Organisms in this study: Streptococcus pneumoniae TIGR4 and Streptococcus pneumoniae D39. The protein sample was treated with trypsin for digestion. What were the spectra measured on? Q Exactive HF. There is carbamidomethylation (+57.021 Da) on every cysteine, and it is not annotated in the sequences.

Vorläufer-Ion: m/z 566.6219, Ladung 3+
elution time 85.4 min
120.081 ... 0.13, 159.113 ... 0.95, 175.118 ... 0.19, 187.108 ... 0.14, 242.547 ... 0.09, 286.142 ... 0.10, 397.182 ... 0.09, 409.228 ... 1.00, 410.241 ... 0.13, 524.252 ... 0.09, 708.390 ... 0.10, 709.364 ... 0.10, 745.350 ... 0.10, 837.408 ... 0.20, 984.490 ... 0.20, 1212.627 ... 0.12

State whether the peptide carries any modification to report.
No, none.

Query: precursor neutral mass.
The calculation (m/z − 1.00728) × 3 returns 1696.844 Da.

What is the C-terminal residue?
It is arginine (R).

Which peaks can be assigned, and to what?
175.118 y1+ +R, 409.228 y3+ +PH, 524.252 y4+ +D, 708.390 y6+ +AL, 837.408 y7+ +E, 984.490 y8+ +F, 187.108 b2+ +SV, 159.113 a2+, 120.081 imm. F

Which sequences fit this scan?
SVEAVDIFEALDPHR
Confidence: firm

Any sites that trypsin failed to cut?
No site was missed.